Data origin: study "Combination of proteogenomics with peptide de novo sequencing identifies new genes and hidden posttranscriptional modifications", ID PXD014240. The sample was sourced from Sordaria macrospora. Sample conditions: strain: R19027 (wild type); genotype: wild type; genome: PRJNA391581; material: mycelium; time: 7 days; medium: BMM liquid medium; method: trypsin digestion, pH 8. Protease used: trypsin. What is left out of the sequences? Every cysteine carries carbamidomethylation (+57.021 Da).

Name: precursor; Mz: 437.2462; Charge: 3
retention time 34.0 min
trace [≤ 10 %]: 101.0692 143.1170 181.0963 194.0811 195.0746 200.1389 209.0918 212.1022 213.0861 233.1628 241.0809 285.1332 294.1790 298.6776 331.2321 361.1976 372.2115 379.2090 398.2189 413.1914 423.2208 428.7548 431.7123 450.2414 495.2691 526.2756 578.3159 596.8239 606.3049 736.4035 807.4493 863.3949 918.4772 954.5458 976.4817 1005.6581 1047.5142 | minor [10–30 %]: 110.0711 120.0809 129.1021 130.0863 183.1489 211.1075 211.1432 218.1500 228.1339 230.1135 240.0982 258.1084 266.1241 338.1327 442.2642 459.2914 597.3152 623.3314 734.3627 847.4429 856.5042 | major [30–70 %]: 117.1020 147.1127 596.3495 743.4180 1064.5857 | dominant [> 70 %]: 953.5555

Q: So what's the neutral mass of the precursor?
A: 1308.717 Da, found by subtracting 1.00728 from the m/z and multiplying the difference by 3.

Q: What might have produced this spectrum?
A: VQEPLFHQLAK
Confidence: 0.99

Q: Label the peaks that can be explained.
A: 101.07 Q immonium | 110.07 H immonium | 120.08 F immonium | 129.10 y1-H2O | 130.09 y1-NH3 | 147.11 y1 | 183.15 int. PL-CO | 200.14 a2 | 211.11 b2-NH3 | 211.14 int. PL | 218.15 y2 | 228.13 b2 | 230.11 int. QE-CO | 240.10 int. QE-H2O | 258.11 int. QE | 266.12 int. HQ | 285.13 int. FH | 298.68 y5²⁺ | 331.23 y3 | 372.21 y6²⁺ | 379.21 int. HQL | 398.22 int. LFH | 413.19 int. FHQ | 428.75 y7²⁺ | 442.26 y4-NH3 | 450.24 int. HQLA | 459.29 y4 | 495.27 int. PLFH | 526.28 int. LFHQ | 596.35 y5 | 596.82 y10-H2O²⁺ | 597.32 y10-NH3²⁺ | 623.33 int. PLFHQ | 743.42 y6 | 856.50 y7 | 953.56 y8 | 1064.59 y9-H2O